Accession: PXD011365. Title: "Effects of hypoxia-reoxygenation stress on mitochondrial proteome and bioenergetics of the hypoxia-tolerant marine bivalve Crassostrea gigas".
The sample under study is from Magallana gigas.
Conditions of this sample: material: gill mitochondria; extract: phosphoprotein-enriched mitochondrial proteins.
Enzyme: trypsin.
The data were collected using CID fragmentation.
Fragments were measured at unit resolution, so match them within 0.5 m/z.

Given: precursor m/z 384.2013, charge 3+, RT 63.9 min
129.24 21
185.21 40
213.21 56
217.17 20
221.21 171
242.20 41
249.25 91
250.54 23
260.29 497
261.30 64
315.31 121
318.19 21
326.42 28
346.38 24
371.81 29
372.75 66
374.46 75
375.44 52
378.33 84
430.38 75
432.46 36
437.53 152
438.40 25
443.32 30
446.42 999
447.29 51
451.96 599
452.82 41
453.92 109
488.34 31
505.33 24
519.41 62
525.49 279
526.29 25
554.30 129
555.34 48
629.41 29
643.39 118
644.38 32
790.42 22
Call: TFNHYLDIK [0.99]
Mods: none | Mass error: +0.2 ppm | Matched intensity: 66% | Protein match: protein-tyrosine-phosphatase (A0A8W8J8L1) | Organism: Magallana gigas | Observed mass: 1149.582 Da | Residues the ladder does not order: N3-H4, L6-D7, I8-K9
Peak identities:
y1-H2O: 129.24
a2: 221.21
b2: 249.25
y2: 260.29
y5++: 326.42
p-H2O+++: 378.33
b7-H2O++: 437.53
b7++: 446.42
y7++: 451.96
y4: 488.34
y8++: 525.49